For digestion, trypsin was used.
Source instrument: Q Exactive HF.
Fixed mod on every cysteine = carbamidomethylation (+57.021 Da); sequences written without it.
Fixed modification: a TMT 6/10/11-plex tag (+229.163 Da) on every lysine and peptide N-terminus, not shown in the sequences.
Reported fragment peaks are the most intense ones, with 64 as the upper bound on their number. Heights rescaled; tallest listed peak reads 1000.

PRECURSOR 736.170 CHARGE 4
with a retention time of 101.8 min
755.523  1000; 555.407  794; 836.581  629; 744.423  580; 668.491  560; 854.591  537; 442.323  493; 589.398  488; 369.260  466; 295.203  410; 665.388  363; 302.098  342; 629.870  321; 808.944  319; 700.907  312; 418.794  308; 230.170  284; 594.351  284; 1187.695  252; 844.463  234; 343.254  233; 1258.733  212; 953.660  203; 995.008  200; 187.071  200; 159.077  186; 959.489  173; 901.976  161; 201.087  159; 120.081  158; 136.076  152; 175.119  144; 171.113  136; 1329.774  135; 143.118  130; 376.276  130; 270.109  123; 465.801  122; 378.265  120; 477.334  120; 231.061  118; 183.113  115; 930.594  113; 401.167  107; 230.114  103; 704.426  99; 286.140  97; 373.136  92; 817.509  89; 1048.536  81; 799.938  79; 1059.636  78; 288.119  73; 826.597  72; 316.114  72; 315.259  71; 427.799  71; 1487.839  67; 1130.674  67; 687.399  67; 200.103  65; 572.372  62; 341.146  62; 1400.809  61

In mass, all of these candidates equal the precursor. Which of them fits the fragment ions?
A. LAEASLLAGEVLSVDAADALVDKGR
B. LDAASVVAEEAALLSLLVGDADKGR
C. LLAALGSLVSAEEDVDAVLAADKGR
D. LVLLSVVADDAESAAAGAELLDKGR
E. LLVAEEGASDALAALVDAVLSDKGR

D.

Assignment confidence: 99%
Annotation: 755.52 b5, 555.41 b3, 836.58 b6-H2O, 744.42 y13^2+, 668.49 b4, 854.59 b6, 442.32 b2, 589.40 y3, 295.20 y3^2+, 665.39 y11^2+, 302.10 internal-ADD, 629.87 y10^2+, 808.94 y14^2+, 700.91 y12^2+, 230.17 whole tag, 594.35 y9^2+, 1187.70 y9, 844.46 y15^2+, 343.25 b1, 1258.73 y10, 953.66 b7, 995.01 y18^2+, 187.07 internal-AD, 159.08 internal-SA, 959.49 y17^2+, 901.98 y16^2+, 201.09 internal-AE, 175.12 y1, 171.11 internal-VA, 1329.77 y11, 143.12 internal-VA-CO, 270.11 internal-AES-H2O, 465.80 y6^2+, 231.06 internal-DD, 930.59 y6, 401.17 internal-VADD, 230.11 internal-SAA, 704.43 y4, 286.14 internal-VAD, 373.14 internal-ADDA, 817.51 y5, 799.94 y14-H2O^2+, 1059.64 y7, 288.12 internal-AES, 826.60 a6, 316.11 internal-DAE, 315.26 a1, 1487.84 y13, 1130.67 y8, 687.40 y4-NH3, 200.10 internal-AAG, 572.37 y3-NH3, 1400.81 y12